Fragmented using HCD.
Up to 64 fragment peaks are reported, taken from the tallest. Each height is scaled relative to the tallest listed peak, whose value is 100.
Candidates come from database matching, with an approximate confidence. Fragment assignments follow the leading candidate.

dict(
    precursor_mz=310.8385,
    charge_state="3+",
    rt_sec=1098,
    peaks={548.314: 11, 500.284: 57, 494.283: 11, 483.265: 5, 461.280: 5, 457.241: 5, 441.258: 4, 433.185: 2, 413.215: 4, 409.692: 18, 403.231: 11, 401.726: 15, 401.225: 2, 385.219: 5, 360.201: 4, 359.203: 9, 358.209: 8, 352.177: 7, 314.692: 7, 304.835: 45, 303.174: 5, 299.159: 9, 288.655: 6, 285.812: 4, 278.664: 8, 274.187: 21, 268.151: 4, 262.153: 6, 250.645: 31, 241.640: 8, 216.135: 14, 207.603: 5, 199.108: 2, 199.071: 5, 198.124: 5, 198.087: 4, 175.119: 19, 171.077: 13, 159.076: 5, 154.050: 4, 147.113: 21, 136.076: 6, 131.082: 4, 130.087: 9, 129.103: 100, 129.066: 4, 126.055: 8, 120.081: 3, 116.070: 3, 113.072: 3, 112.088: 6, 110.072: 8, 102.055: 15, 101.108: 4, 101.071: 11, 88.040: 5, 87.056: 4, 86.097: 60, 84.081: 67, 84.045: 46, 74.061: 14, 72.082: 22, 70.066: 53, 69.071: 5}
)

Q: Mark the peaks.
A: {"70.066": "immonium P", "72.082": "immonium V", "84.045": "immonium E-H2O", "84.081": "immonium K-NH3", "101.071": "a1+", "101.108": "immonium K", "102.055": "immonium E", "112.088": "immonium R-NH3", "175.119": "y1+", "198.087": "b2-H2O+", "199.071": "b2-NH3+", "207.603": "b4-NH3++", "241.640": "y4-H2O++", "250.645": "y4++", "268.151": "y7+++", "274.187": "y2+", "304.835": "precursor-H2O+++", "314.692": "y5++", "358.209": "y6++", "385.219": "y3-H2O+", "401.726": "y7++", "403.231": "y3+", "413.215": "b4-H2O+", "500.284": "y4+"}

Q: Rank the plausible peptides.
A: QSSKPEVR, 99%